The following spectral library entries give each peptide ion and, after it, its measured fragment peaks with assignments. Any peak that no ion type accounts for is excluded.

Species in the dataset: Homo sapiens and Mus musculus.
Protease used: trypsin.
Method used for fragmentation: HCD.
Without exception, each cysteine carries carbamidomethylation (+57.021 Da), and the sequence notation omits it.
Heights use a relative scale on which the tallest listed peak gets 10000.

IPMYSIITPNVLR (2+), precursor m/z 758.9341
1403.764 = 870 <y12>
1306.718 = 3096 <y11>
1175.677 = 5854 <y10>
1012.620 = 8320 <y9>
925.583 = 3862 <y8>
812.501 = 10000 <y7>
705.365 = 1317 <b6>
702.382 = 1014 <y12^2+>
699.417 = 6587 <y6>
687.350 = 1075 <b6-H2O>
677.373 = 876 <a6>
598.367 = 3665 <y5>
592.282 = 2322 <b5>
574.269 = 2693 <b5-H2O>
564.283 = 971 <a5>
505.247 = 1233 <b4>
479.196 = 2139 <int(PMYS)>
477.254 = 1088 <a4>
392.163 = 3801 <int(PMY)>
342.183 = 1851 <b3>
324.175 = 918 <b3-H2O>
229.100 = 6196 <int(PM)>
215.140 = 1345 <int(IT)>
213.160 = 1396 <int(VL)>
211.145 = 5659 <b2>
201.124 = 2262 <int(SI)>
201.106 = 4524 <int(PM-CO)>
197.129 = 1063 <int(IT-H2O)>
185.165 = 1428 <int(VL-CO)>
183.150 = 3987 <a2>
175.119 = 3013 <y1>
173.129 = 2036 <int(SI-CO)>
136.076 = 4907 <imm(Y)>
104.053 = 2639 <imm(M)>
Confidence: 0.99